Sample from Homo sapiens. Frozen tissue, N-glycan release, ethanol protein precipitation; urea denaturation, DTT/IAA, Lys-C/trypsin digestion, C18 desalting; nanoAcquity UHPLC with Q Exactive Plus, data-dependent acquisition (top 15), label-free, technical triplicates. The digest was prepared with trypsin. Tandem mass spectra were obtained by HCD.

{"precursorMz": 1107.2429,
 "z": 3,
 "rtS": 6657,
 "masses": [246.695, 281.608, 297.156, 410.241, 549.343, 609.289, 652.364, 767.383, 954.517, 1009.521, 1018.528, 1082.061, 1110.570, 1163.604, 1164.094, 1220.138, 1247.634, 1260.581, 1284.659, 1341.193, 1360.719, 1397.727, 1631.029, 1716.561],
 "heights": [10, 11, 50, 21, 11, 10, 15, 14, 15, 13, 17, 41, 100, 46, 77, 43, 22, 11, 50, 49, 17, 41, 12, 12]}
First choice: DLPAQLLELYQQGFSLAALHPFVQPTHER at M+1
Certainty: about even
Close rivals: DLPAQ[Deamidated]LLELYQQGFSLAALHPFVQPTHER - about even
Deamidation and a 13C precursor both add about 1 Da.
Source protein: Raftlin (RFTN1, Q14699); Position in protein: 64-92
Peak assignments (top candidate):
mz,ion
767.383,y6
1110.570,y9
1247.634,y10
1360.719,y11
1082.061,y19^2
1163.604,y20^2
1220.138,y21^2
1341.193,y23^2
1397.727,y24^2
1009.521,y18-NH3^2
297.156,int(PAQ)
410.241,int(LPAQ)
652.364,int(PAQLLE)